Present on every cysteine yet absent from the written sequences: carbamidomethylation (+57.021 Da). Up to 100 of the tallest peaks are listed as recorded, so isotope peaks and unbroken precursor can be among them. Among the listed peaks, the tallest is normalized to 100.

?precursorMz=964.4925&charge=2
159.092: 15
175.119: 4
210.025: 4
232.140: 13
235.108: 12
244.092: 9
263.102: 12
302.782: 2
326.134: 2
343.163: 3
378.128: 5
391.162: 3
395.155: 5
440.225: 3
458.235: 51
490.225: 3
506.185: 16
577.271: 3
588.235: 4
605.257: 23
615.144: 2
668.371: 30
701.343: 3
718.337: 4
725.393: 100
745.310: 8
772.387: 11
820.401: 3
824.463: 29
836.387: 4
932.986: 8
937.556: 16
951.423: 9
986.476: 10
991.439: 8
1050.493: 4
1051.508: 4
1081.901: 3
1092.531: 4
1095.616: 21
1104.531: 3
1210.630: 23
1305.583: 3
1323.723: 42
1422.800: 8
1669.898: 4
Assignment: DFDQVLDSALVGPIPEGR (secure)
PTMs: none | Monoisotopic mass: 1926.9687 Da | Precursor error: +0.9 ppm | Share of listed intensity explained: 80% | Measured neutral mass: 1926.970 Da
What each peak is: 175.119 is y1; 232.140 is y2; 235.108 is a2; 244.092 is internal DQ; 263.102 is b2; 343.163 is internal DQV; 378.128 is b3; 391.162 is internal FDQ; 440.225 is y4-H2O; 458.235 is y4; 506.185 is b4; 588.235 is b5-NH3; 605.257 is b5; 668.371 is y6; 718.337 is b6; 725.393 is y7; 824.463 is y8; 937.556 is y9; 991.439 is b9; 1095.616 is y11; 1104.531 is b10; 1210.630 is y12; 1323.723 is y13; 1422.800 is y14

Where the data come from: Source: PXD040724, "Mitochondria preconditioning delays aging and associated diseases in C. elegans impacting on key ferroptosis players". The specimen is from Caenorhabditis elegans. The study asks whether mild iron depletion, through frataxin silencing or the iron chelator bipyridine, protects C. elegans against hypoxia-, age- and proteotoxicity-induced neuromuscular decline, possibly by counteracting ferroptosis. Proteomics of worm lysates was used to examine the mechanism. Sample details: material: whole worms; extract: tryptic digest of worm lysate. Enzymatic digestion was performed using trypsin. Instrument of acquisition: Q Exactive.